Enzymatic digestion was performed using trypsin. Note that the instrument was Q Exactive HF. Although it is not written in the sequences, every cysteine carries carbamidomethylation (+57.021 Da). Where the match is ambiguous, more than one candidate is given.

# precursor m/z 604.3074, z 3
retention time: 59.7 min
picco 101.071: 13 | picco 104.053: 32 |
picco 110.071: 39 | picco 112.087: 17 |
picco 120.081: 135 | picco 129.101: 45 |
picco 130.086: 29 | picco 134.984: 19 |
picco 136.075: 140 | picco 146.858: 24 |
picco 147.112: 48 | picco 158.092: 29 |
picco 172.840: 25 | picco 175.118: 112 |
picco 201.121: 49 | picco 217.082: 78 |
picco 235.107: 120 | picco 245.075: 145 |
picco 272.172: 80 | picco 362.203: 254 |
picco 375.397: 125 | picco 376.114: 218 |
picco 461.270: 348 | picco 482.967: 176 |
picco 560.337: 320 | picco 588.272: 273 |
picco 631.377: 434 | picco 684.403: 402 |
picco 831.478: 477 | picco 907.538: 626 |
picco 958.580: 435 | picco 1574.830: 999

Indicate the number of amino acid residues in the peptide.
The peptide is 17 residues long.

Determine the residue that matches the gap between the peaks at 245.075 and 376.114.
A gap of 131.039 fits methionine (M), residue mass 131.040.

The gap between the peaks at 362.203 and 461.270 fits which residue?
The gap comes to 99.067. The residue that fits is valine (V), residue mass 99.068.

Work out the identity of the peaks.
mz,ion
104.053,immonium M
129.101,y1-H2O
130.086,y1-NH3
136.075,immonium Y
147.112,y1
217.082,a2
235.107,internal-AY
245.075,b2
362.203,y4
376.114,b3
461.270,y5
560.337,y6
588.272,b5
631.377,y7

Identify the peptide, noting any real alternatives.
DEMLVNMAYLAVVGGTK (confidence 0.99)